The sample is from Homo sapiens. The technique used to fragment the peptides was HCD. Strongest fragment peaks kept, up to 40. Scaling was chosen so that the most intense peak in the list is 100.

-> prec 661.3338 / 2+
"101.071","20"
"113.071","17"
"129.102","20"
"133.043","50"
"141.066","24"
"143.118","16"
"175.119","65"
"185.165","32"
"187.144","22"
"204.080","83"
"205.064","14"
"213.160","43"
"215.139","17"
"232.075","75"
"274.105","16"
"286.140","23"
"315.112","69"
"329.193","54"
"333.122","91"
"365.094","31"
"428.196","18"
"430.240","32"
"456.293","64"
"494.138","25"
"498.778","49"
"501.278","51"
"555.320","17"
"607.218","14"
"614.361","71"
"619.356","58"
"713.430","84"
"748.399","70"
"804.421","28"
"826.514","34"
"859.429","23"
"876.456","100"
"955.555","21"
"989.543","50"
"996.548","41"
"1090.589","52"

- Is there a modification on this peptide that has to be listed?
  Yes, this peptide has carbamidomethylation on C1.

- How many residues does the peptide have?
  Length: 11 residues.

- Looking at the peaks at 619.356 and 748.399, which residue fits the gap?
  The difference is 129.043, which corresponds to glutamate (E), residue mass 129.043.

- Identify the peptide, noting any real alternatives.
  C(cam)ATLQEYPAIR (confidence 0.99)

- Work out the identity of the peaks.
  Q immonium 101.071; a1 133.043; y1 175.119; internal-TL-CO 187.144; a2 204.080; internal-TL 215.139; b2 232.075; b3-H2O 315.112; b3 333.122; b4-H2O 428.196; y4 456.293; y5 619.356; y6 748.399; y7-NH3 859.429; y7 876.456; y8 989.543; y9 1090.589

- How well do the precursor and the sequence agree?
  Error +2.6 ppm vs. calculated m/z 661.3321.